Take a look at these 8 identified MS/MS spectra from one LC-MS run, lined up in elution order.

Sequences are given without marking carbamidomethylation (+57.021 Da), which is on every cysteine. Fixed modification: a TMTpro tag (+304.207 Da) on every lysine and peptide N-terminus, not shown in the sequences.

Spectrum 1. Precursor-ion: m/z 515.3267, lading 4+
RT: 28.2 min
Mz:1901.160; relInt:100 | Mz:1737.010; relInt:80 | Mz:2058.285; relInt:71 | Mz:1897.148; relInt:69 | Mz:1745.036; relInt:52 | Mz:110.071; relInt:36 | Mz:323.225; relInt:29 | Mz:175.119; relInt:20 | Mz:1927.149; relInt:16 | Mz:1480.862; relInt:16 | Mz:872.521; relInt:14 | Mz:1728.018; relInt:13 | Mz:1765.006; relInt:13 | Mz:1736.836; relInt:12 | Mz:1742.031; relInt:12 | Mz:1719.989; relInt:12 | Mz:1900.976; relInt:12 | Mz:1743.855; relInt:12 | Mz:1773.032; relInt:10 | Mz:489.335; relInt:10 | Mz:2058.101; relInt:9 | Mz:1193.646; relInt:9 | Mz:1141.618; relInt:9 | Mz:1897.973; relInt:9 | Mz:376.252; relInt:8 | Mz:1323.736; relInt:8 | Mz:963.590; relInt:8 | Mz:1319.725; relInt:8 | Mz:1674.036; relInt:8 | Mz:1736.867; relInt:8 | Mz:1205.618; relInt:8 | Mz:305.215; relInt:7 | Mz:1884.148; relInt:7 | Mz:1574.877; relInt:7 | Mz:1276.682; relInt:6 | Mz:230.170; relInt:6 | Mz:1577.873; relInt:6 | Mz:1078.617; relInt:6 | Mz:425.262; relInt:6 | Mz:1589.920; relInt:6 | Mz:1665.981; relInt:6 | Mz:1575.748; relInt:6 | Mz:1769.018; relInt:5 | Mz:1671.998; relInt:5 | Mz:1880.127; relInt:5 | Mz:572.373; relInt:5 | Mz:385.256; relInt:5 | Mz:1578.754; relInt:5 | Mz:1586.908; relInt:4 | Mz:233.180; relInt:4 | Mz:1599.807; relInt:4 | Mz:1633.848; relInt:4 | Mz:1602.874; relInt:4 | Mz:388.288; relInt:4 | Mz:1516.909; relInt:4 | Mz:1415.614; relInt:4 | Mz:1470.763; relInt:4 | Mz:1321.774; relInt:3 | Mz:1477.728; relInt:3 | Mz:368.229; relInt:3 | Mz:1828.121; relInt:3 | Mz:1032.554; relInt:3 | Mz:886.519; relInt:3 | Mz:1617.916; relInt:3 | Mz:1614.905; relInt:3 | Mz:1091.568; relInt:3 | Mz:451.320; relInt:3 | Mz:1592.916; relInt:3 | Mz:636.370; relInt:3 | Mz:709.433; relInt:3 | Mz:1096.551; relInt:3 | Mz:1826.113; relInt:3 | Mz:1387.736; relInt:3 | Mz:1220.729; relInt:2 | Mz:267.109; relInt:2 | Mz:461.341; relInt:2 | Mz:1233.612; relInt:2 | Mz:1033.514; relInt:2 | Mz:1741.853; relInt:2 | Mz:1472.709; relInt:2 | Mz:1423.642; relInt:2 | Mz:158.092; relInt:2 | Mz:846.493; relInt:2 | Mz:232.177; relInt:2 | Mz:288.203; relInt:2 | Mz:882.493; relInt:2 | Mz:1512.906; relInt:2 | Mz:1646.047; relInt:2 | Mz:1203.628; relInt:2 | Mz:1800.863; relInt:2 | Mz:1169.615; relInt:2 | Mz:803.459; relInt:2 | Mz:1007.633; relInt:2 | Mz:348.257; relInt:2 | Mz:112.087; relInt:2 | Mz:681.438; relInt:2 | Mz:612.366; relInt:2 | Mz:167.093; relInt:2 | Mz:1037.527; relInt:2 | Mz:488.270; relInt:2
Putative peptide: KTSTSQKPLR
Confidence: very likely, 90%
Annotation:
* 112.087 = Imm-R-NH3
* 158.092 = y1-NH3
* 175.119 = y1
* 288.203 = y2
* 305.215 = intact tag
* 368.229 = y3-NH3
* 385.256 = y3
* 612.366 = b6-H2O^2
* 1220.729 = y8
* 1321.774 = y9
* 1646.047 = a7
* 1674.036 = b7
* 2058.285 = prec

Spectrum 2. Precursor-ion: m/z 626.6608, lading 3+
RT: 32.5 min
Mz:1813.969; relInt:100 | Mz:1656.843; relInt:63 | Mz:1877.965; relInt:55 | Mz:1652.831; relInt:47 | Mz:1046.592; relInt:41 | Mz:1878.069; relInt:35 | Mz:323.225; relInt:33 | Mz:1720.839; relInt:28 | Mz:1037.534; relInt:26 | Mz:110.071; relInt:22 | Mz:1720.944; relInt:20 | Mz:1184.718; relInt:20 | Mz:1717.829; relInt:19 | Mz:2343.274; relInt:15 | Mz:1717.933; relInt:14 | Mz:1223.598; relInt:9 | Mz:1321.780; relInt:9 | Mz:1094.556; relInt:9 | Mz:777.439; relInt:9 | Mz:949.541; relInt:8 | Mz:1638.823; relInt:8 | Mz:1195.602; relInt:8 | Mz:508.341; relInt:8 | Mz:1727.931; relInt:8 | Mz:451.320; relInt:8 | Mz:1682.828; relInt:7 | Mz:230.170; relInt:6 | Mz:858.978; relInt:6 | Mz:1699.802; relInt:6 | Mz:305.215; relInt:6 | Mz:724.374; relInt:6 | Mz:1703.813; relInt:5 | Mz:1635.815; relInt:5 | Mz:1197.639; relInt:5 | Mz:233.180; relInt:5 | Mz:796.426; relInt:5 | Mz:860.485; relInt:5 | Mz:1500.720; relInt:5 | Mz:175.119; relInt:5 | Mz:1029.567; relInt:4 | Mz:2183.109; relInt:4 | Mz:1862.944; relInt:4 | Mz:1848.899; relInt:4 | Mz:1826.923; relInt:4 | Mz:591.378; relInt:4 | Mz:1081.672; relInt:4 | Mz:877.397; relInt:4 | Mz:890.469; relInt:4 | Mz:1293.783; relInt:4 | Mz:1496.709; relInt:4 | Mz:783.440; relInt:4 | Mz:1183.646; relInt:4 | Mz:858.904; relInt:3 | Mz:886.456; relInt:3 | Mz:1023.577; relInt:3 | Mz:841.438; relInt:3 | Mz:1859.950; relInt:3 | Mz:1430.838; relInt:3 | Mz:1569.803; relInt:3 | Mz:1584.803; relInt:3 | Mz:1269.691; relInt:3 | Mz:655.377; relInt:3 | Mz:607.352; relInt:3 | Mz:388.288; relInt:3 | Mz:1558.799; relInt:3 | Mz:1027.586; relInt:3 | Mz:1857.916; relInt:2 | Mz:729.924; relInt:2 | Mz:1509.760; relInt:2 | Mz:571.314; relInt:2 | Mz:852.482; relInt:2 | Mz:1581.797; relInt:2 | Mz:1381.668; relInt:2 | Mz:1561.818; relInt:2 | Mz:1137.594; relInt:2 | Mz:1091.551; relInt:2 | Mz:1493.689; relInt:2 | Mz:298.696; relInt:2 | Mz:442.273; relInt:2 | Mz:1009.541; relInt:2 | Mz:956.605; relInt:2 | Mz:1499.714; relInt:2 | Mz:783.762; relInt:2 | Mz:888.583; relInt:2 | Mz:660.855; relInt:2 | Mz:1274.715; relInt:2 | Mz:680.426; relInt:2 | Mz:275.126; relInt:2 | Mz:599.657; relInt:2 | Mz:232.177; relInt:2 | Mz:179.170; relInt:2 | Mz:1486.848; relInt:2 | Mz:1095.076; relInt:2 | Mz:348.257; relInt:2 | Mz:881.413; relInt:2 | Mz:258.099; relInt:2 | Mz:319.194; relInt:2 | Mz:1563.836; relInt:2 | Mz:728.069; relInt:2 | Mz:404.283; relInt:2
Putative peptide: RYPGSGDGEM(ox)GK
Confidence: very likely, 90%
Annotation:
* 305.215 = intact tag
* 451.320 = y1
* 508.341 = y2
* 591.378 = y3-CH4SO
* 607.352 = b2-NH3
* 655.377 = y3
* 777.439 = y5-CH4SO
* 841.438 = y5
* 1009.541 = a7
* 1037.534 = b7
* 1094.556 = b8
* 1195.602 = a9
* 1223.598 = b9
* 1877.965 = prec

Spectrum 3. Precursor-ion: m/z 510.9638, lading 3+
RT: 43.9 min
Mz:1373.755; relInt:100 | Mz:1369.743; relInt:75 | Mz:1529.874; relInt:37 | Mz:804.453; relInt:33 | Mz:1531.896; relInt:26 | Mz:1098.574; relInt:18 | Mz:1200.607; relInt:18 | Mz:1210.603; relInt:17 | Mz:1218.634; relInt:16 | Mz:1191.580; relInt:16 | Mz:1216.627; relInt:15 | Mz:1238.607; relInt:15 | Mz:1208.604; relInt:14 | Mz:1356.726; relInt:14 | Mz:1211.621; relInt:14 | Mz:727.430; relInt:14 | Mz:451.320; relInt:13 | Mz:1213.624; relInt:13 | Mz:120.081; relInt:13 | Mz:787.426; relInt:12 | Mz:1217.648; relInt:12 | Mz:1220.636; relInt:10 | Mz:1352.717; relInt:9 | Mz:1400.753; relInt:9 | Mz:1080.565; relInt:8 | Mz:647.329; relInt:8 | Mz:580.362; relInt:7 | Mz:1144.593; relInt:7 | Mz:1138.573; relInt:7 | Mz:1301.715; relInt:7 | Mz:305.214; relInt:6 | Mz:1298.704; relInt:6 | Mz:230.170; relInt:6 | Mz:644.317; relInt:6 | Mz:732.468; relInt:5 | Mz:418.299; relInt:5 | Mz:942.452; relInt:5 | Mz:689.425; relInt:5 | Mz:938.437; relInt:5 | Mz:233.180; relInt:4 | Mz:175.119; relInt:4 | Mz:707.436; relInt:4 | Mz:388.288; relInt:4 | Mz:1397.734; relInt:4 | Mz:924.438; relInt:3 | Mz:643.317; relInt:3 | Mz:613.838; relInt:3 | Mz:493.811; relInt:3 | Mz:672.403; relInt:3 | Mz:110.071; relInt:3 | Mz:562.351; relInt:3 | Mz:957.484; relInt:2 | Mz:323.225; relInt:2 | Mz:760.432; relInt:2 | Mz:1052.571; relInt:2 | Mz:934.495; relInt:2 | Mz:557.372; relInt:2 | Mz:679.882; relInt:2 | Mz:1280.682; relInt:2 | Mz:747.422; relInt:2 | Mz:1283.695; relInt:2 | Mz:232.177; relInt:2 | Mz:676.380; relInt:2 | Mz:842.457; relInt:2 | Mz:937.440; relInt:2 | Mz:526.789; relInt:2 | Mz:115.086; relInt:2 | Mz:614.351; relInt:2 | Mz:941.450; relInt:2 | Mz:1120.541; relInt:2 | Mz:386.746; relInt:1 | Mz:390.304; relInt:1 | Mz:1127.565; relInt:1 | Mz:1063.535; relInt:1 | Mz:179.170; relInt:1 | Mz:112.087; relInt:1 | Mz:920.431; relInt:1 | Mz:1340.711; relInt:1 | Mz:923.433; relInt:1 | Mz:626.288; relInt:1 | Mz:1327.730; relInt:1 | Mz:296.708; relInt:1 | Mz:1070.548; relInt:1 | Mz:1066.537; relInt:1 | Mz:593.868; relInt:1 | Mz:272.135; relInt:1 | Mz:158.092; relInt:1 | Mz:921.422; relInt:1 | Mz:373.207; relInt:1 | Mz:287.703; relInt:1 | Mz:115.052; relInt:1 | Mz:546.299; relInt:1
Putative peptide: LRDDFEK
Confidence: near certain, 99%
Annotation:
* 112.087 = Imm-R-NH3
* 120.081 = Imm-F
* 287.703 = b2^2
* 305.214 = intact tag
* 390.304 = a1
* 418.299 = b1
* 451.320 = y1
* 557.372 = b2-NH3
* 562.351 = y2-H2O
* 580.362 = y2
* 672.403 = b3-NH3
* 689.425 = b3
* 727.430 = y3
* 787.426 = b4-NH3
* 804.453 = b4
* 842.457 = y4
* 934.495 = b5-NH3
* 957.484 = y5
* 1052.571 = a6
* 1063.535 = b6-NH3
* 1080.565 = b6

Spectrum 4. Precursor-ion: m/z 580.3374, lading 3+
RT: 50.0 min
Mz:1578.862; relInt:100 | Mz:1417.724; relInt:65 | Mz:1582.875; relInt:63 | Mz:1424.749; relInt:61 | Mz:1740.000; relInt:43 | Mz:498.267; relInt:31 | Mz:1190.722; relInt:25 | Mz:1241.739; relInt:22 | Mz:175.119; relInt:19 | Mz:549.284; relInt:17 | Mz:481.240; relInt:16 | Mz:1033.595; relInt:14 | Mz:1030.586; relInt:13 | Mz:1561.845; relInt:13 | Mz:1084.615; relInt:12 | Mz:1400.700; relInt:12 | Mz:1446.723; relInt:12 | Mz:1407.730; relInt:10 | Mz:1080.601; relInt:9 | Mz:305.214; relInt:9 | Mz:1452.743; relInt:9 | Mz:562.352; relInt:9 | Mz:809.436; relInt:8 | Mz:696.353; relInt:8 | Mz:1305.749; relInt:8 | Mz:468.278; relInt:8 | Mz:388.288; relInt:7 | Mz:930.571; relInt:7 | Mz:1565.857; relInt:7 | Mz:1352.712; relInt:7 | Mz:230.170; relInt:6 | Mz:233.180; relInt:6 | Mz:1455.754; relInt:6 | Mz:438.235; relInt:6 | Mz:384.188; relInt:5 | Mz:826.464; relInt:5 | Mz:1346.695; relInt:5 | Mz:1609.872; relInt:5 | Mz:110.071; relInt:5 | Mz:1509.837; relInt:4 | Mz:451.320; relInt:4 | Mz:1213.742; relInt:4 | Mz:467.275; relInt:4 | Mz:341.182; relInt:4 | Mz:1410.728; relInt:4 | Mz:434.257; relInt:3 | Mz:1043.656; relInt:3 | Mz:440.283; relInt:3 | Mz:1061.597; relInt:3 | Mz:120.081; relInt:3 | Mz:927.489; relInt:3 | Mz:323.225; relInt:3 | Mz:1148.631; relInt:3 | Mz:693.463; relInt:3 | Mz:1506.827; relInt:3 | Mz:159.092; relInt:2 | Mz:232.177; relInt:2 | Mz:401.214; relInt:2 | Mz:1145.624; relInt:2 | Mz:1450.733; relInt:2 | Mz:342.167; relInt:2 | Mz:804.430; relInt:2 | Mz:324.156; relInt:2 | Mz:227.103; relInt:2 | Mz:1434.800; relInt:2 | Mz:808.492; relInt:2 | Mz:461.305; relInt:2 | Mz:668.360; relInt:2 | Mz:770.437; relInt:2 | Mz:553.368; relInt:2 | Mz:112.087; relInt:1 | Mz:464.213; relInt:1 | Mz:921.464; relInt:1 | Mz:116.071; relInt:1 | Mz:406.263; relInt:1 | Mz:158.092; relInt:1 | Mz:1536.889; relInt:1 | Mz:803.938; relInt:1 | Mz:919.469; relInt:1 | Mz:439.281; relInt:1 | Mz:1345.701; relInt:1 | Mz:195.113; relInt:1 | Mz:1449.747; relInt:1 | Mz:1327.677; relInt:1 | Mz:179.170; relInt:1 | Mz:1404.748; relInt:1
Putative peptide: EDFLKPPER
Confidence: near certain, 99%
Annotation:
* 112.087 = Imm-R-NH3
* 120.081 = Imm-F
* 158.092 = y1-NH3
* 175.119 = y1
* 305.214 = intact tag
* 324.156 = int(PPE)
* 384.188 = y3-NH3
* 401.214 = y3
* 406.263 = a1
* 434.257 = b1
* 481.240 = y4-NH3
* 498.267 = y4
* 549.284 = b2
* 668.360 = a3
* 693.463 = int(FLK)
* 696.353 = b3
* 808.492 = int(DFLK)
* 809.436 = b4
* 930.571 = y5
* 1043.656 = y6
* 1190.722 = y7
* 1213.742 = a5
* 1241.739 = b5
* 1305.749 = y8

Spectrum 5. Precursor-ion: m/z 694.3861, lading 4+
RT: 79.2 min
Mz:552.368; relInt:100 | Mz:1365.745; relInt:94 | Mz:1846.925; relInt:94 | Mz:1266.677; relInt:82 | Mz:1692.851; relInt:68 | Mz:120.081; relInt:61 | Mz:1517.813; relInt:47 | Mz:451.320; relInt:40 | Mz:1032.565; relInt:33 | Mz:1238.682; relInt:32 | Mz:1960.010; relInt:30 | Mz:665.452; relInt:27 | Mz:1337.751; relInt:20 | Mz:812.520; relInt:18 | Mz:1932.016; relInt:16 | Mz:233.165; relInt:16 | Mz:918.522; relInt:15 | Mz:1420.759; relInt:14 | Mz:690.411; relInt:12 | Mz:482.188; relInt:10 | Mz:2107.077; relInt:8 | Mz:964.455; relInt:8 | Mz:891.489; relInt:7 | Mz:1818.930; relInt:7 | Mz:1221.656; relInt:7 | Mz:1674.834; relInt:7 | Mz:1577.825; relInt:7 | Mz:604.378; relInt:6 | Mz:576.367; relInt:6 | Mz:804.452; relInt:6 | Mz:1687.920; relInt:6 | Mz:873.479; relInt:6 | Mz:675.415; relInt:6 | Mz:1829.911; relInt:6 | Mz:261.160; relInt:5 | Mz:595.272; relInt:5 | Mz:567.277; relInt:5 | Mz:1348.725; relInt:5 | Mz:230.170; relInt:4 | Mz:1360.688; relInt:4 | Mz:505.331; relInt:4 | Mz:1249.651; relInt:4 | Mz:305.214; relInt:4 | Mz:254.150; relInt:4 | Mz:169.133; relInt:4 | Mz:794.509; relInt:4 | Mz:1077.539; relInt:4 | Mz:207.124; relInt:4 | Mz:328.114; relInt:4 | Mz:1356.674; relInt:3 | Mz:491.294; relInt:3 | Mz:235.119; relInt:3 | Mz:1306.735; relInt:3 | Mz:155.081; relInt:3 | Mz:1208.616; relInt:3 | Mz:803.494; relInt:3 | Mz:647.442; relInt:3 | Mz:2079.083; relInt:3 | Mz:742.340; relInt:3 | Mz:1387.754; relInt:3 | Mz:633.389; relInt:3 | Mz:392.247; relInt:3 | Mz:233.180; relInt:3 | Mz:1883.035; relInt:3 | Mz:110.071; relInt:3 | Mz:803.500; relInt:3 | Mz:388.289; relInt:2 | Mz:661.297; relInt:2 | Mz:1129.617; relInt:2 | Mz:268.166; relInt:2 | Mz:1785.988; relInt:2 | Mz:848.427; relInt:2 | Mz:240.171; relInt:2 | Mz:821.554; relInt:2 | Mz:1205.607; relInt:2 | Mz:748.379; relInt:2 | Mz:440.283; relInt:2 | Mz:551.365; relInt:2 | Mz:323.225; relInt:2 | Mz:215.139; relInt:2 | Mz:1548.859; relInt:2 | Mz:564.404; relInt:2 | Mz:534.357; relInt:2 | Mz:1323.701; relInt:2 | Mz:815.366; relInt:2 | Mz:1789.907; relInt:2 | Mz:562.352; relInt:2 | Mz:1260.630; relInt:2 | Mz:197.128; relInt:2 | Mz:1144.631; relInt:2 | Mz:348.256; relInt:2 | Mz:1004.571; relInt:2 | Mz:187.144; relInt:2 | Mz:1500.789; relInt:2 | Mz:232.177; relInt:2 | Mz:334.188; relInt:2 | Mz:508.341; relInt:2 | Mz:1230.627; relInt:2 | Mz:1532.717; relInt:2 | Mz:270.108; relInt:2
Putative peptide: WLAESPVGLPPEEEDKLTR
Confidence: very likely, 90%
Annotation:
* 305.214 = intact tag
* 491.294 = b1
* 604.378 = b2
* 675.415 = b3
* 804.452 = b4
* 821.554 = y4
* 873.479 = b5-H2O
* 891.489 = b5
* 1144.631 = b8
* 1323.701 = y8
* 1420.759 = y9
* 1500.789 = y10-NH3
* 1517.813 = y10
* 1687.920 = y12

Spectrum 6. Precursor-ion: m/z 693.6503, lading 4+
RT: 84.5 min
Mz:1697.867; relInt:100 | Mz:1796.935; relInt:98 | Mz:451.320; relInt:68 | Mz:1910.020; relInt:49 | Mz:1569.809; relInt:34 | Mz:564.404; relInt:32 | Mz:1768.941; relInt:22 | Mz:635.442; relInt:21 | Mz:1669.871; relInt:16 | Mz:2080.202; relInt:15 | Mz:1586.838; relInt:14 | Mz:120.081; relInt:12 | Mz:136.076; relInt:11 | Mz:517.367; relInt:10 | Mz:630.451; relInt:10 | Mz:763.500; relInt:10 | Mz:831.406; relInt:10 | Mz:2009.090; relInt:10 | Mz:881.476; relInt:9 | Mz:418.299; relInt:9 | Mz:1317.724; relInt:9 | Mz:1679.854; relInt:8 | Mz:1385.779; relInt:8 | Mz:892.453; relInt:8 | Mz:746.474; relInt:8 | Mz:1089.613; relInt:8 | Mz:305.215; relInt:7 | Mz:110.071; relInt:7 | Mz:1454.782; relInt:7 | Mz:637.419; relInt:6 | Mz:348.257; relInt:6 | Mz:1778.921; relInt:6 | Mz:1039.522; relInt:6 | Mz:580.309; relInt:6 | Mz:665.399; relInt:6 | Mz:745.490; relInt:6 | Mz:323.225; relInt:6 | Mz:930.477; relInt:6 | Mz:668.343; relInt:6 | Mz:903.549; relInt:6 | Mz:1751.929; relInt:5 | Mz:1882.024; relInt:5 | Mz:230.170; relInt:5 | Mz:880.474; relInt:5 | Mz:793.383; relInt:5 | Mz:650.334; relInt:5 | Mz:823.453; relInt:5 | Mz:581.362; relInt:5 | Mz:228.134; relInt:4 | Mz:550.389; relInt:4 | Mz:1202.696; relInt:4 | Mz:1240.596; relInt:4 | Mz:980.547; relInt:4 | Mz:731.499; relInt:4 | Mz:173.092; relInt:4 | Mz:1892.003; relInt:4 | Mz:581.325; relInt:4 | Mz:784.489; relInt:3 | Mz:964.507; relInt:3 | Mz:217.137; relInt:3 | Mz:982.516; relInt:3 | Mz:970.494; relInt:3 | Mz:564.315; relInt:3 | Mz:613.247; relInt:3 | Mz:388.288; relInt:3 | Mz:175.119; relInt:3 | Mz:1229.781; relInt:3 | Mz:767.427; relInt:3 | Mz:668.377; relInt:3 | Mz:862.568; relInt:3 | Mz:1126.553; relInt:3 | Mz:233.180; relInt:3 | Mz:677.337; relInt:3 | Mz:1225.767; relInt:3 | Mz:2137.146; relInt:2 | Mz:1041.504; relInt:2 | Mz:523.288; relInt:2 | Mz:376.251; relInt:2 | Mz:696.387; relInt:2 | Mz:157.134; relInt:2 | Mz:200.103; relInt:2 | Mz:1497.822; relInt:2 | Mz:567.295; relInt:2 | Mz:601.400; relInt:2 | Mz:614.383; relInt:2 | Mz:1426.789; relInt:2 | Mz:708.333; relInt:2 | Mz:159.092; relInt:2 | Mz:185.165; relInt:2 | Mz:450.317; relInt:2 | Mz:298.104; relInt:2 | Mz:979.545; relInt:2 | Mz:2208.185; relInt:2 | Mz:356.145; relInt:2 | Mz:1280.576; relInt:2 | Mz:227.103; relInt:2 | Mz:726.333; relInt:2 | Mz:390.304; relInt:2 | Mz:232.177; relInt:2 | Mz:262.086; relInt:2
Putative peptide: IVITGDADIDHDQVLVQAIK
Confidence: near certain, 99%
Annotation:
* 110.071 = Imm-H
* 200.103 = int(QA)
* 228.134 = int(QV)
* 305.215 = intact tag
* 390.304 = a1
* 418.299 = b1
* 451.320 = y1
* 517.367 = b2
* 564.404 = y2
* 630.451 = b3
* 635.442 = y3
* 731.499 = b4
* 745.490 = y4-H2O
* 746.474 = y4-NH3
* 763.500 = y4
* 862.568 = y5
* 903.549 = b6
* 1089.613 = b8
* 1202.696 = b9
* 1317.724 = b10
* 1426.789 = a11
* 1454.782 = b11
* 1569.809 = b12
* 1669.871 = a13
* 1679.854 = b13-H2O
* 1697.867 = b13
* 1768.941 = a14
* 1778.921 = b14-H2O
* 1796.935 = b14
* 1882.024 = a15
* 1892.003 = b15-H2O
* 1910.020 = b15
* 2009.090 = b16
* 2137.146 = b17
* 2208.185 = b18

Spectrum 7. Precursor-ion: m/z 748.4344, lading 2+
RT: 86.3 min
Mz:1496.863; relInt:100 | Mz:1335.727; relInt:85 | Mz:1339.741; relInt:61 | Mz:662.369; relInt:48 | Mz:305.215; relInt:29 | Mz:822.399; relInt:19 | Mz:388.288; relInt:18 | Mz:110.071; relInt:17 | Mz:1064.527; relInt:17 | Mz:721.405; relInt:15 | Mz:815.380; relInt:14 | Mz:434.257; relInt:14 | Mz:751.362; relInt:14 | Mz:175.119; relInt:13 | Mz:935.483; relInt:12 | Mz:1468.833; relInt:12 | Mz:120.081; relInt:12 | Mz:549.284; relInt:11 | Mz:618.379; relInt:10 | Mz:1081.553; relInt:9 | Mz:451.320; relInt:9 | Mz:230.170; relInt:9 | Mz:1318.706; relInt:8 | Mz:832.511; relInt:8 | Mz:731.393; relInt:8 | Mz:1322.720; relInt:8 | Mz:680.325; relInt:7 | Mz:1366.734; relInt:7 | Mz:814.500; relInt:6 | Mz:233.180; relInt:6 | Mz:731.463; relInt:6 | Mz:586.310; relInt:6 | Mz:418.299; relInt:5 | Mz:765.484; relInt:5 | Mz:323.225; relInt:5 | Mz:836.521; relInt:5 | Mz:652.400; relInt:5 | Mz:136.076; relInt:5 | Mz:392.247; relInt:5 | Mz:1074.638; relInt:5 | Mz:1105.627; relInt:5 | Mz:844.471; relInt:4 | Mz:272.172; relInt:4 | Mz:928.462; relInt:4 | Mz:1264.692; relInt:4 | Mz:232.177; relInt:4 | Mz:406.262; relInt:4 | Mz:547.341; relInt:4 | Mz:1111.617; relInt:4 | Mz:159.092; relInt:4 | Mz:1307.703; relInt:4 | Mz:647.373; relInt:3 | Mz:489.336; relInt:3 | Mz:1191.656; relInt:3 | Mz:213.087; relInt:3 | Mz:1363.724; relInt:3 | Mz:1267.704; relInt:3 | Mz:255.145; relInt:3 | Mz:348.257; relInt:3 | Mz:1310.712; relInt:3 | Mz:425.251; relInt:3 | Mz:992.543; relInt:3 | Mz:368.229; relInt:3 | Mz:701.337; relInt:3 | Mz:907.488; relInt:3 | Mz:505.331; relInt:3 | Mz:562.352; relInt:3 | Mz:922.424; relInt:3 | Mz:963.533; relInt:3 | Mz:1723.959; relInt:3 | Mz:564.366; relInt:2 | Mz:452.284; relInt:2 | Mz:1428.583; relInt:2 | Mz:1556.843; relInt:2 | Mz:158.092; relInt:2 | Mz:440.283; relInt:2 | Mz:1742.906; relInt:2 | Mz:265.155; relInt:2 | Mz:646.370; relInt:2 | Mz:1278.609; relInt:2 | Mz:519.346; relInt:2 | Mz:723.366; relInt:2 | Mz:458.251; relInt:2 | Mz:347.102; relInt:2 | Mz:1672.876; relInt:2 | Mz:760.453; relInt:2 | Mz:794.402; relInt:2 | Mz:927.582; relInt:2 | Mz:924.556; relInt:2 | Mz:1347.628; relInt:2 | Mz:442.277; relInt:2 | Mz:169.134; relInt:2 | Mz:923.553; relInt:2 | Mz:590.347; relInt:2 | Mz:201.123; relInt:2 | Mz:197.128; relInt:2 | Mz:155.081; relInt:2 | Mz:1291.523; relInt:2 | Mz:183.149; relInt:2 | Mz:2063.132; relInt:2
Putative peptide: SLFLASMGPLR
Confidence: very likely, 85%
Annotation:
* 120.081 = Imm-F
* 158.092 = y1-NH3
* 175.119 = y1
* 305.215 = intact tag
* 368.229 = y3-NH3
* 392.247 = b1
* 425.251 = y4-NH3
* 442.277 = y4
* 505.331 = b2
* 652.400 = b3
* 731.393 = y7
* 765.484 = b4
* 836.521 = b5
* 844.471 = y8
* 923.553 = b6
* 924.556 = b6 isotope
* 1111.617 = b8

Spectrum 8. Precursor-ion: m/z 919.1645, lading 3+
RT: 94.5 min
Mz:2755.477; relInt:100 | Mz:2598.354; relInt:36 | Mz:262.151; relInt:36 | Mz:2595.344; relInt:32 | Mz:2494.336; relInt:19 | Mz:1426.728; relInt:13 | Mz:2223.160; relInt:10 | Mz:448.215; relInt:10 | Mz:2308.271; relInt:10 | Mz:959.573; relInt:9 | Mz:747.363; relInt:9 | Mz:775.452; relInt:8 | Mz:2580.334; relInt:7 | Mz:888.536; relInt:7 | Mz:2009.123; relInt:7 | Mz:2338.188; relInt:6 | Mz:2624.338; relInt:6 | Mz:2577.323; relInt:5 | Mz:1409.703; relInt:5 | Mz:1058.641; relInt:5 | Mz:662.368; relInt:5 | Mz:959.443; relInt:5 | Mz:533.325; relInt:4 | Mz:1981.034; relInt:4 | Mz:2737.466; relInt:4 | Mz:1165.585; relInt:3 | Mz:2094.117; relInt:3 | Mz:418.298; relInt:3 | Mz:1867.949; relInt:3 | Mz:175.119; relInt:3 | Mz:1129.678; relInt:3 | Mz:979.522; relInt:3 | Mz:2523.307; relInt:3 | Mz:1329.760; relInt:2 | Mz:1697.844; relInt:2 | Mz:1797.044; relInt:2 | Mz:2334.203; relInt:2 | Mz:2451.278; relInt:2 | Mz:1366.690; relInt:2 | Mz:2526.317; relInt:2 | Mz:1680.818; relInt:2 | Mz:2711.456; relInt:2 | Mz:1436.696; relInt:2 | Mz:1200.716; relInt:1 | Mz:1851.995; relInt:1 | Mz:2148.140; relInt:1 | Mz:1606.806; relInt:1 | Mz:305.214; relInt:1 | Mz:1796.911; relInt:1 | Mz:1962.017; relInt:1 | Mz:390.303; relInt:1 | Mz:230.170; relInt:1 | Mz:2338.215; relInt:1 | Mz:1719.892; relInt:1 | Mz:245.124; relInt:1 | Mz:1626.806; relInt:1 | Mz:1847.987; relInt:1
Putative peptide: LDEILAVAAEPTLRPDIADADSR
Confidence: near certain, 99%
Annotation:
* 175.119 = y1
* 245.124 = y2-NH3
* 262.151 = y2
* 305.214 = intact tag
* 390.303 = a1
* 418.298 = b1
* 448.215 = y4
* 533.325 = b2
* 662.368 = b3
* 747.363 = y7
* 775.452 = b4
* 888.536 = b5
* 959.443 = y9
* 959.573 = b6
* 1058.641 = b7
* 1129.678 = b8
* 1200.716 = b9
* 1329.760 = b10
* 1409.703 = y13-NH3
* 1426.728 = y13
* 1626.806 = y15
* 1680.818 = y16-NH3
* 1697.844 = y16
* 1796.911 = y17
* 1797.044 = b14
* 1867.949 = y18
* 1981.034 = y19
* 2009.123 = b16
* 2094.117 = y20
* 2223.160 = y21
* 2308.271 = b19
* 2338.188 = y22
* 2494.336 = b21
* 2755.477 = prec

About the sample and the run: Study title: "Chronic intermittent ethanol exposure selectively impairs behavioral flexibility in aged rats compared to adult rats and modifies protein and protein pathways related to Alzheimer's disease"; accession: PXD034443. Taxon: Rattus norvegicus. Recorded for this sample: material: hippocampus; time: aged (70 weeks old at start); tmt mix: ethanol gavage and water gavage rats; fraction: 1. Proteins were subjected to digestion with trypsin. MS used: Q Exactive HF.